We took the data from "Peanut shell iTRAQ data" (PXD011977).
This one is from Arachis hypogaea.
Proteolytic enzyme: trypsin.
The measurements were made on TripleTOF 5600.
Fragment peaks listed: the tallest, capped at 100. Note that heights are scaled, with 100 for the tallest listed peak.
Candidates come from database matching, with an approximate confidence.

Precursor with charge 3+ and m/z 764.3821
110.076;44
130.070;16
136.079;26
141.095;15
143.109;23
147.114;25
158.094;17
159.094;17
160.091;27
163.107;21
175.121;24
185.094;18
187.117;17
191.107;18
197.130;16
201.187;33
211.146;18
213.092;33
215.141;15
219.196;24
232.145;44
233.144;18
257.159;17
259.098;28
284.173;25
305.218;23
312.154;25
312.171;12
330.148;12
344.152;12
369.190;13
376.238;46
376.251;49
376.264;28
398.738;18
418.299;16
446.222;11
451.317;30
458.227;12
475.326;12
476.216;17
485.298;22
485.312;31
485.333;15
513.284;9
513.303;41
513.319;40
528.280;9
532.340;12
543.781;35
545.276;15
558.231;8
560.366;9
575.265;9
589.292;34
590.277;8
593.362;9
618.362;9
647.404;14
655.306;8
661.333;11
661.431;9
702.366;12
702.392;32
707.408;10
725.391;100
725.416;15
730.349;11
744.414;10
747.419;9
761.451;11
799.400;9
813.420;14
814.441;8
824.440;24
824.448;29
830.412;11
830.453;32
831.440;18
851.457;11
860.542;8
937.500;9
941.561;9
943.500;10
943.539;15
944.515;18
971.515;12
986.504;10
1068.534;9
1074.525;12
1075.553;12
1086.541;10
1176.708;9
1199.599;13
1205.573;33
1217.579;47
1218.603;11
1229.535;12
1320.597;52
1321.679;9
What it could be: {"(itraq8)-AHPDVFN(deam)MMLQILEDGR": "80%", "(itraq8)-AHPDVFNMMLQ(deam)ILEDGR": "15%"}
What each peak is under the best match:
  158.094 y1-NH3
  175.121 y1
  257.159 b2^2
  312.154 internal PDV
  376.251 b1
  476.216 y4
  485.312 a2
  513.303 b2
  543.781 b7^2
  589.292 y5
  702.366 y6
  725.391 b4
  813.420 y7-NH3
  824.448 b5
  943.539 y8
  971.515 b6
  1068.534 b7-H2O
  1086.541 b7
  1199.599 b8-H2O
  1217.579 b8